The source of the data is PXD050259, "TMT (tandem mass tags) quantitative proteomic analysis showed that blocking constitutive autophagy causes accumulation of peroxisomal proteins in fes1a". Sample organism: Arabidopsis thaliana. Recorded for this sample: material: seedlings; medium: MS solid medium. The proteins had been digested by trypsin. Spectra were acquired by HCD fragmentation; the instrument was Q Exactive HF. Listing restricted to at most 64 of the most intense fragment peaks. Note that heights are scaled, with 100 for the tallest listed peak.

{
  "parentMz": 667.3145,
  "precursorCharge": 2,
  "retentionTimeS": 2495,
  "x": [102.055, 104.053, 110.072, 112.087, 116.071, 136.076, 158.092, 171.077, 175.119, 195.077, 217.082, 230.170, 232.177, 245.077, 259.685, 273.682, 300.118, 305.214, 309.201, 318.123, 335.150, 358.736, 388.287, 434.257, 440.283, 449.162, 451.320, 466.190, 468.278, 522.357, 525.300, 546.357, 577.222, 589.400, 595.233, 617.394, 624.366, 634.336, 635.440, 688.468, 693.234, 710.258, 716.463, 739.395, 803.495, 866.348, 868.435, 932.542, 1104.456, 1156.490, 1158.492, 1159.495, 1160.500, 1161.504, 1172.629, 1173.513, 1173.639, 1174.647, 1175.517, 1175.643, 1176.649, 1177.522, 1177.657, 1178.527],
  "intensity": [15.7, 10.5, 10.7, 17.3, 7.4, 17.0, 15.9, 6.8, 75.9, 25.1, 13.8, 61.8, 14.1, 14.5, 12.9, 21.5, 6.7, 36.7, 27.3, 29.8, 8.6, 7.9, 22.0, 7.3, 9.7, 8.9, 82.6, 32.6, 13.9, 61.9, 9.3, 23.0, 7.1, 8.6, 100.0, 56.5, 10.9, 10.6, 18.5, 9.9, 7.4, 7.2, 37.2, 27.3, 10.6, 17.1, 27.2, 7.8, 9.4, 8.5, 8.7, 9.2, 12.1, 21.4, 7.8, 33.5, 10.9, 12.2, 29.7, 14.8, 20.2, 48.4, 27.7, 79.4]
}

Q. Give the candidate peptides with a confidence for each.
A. [+304.2071]-YGVDEMC[+57.0215]R
Estimated confidence: very strong, 99%

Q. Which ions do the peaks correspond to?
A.
  102.06 imm. E
  104.05 imm. M
  112.09 imm. R-NH3
  136.08 imm. Y
  158.09 y1-NH3
  175.12 y1
  305.21 whole tag
  318.12 y2-NH3
  335.15 y2
  440.28 a1
  449.16 y3-NH3
  466.19 y3
  468.28 b1
  525.30 b2
  577.22 y4-H2O
  595.23 y4
  624.37 b3
  693.23 y5-NH3
  710.26 y5
  739.40 b4
  866.35 y7
  868.44 b5

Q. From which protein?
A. Bifunctional UDP-glucose 4-epimerase and UDP-xylose 4-epimerase 1 (UGE1, Q42605), residues 327 to 334 (shared; other genes: 2).

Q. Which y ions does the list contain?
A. y1, y2, y3, y4, y5 and y7.